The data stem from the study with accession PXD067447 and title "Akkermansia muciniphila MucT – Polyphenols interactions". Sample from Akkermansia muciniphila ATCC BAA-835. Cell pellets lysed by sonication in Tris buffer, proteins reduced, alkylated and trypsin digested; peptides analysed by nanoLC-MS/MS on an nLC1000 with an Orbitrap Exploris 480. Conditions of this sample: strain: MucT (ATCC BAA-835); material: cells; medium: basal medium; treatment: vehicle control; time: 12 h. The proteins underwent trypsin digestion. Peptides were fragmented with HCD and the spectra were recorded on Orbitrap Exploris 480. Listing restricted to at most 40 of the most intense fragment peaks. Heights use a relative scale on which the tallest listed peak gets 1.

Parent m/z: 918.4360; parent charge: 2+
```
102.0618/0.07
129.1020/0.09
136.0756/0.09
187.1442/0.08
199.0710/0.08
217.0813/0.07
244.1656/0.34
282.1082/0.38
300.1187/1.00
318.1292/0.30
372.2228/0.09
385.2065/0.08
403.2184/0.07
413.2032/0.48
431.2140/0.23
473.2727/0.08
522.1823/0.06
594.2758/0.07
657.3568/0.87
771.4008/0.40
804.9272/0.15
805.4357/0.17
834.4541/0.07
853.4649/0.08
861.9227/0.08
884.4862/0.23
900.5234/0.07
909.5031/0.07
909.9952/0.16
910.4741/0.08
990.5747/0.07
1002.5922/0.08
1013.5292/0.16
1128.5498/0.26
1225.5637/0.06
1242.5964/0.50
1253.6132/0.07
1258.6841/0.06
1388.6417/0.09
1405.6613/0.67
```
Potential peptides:
* DTTIYNDELNPSTQPK (firm, 99%)
Calculated monoisotopic mass: 1834.8585 Da
Source protein: Prepilin-type N-terminal cleavage/methylation domain-containing protein (Amuc_1583, B2ULL6)
Position in protein: 115-130
Measured neutral mass: 1834.857 Da
Fragment ions:
```
102.0618/0.07 unassigned
129.1020/0.09 y1-H2O
136.0756/0.09 immonium Y
187.1442/0.08 unassigned
199.0710/0.08 b2-H2O
217.0813/0.07 b2
244.1656/0.34 y2
282.1082/0.38 unassigned
300.1187/1.00 b3-H2O
318.1292/0.30 b3
372.2228/0.09 y3
385.2065/0.08 unassigned
403.2184/0.07 a4
413.2032/0.48 b4-H2O
431.2140/0.23 b4
473.2727/0.08 y4
522.1823/0.06 internal-YNDE
594.2758/0.07 b5
657.3568/0.87 y6
771.4008/0.40 y7
804.9272/0.15 unassigned
805.4357/0.17 unassigned
834.4541/0.07 unassigned
853.4649/0.08 unassigned
861.9227/0.08 unassigned
884.4862/0.23 y8
900.5234/0.07 unassigned
909.5031/0.07 unassigned
909.9952/0.16 unassigned
910.4741/0.08 unassigned
990.5747/0.07 unassigned
1002.5922/0.08 unassigned
1013.5292/0.16 y9
1128.5498/0.26 y10
1225.5637/0.06 y11-NH3
1242.5964/0.50 y11
1253.6132/0.07 unassigned
1258.6841/0.06 unassigned
1388.6417/0.09 y12-NH3
1405.6613/0.67 y12
```